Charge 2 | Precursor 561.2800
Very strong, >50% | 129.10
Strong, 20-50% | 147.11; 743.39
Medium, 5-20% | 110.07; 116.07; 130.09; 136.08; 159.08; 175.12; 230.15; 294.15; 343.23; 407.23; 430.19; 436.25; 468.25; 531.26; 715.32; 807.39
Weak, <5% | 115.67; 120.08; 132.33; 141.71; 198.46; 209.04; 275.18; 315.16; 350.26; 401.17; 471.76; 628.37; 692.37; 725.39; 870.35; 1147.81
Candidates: {"DAKDAVDLM[+15.9949]K": "very strong"}
Mods: oxidation on M9
Error: +1.8 ppm
Bonds covered: 6 of 9
Protein: Serine hydrolase BPHL (BPHL, Q86WA6)
Location: 117-126
Neutral mass: 1120.545 Da
Fragment assignments: y1 +K at 147.11; y2 +M[+15.9949] at 294.15; y3 +L at 407.23; y6 +AVD at 692.37; y7 +D at 807.39; y8++ +K at 468.25; b3 +DAK at 315.16; b4 +D at 430.19; b7 +AVD at 715.32; y1-H2O at 129.10; y1-NH3 at 130.09; y2-CH4SO at 230.15; y3-CH4SO at 343.23; y6-CH4SO at 628.37; y7-CH4SO at 743.39; y8-CH4SO++ at 436.25; a2 at 159.08; int(DAVD) at 401.17

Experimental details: Species sampled: Homo sapiens. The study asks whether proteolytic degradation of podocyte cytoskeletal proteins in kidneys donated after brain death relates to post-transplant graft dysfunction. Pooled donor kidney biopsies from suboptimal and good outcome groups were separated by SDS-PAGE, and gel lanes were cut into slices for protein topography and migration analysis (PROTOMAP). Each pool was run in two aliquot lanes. Conditions of this sample: run type: fraction series; material: kidney cortex biopsy, pooled; fraction: gel slice 18. Digestion was done with trypsin. The measurements were made on Q Exactive HF.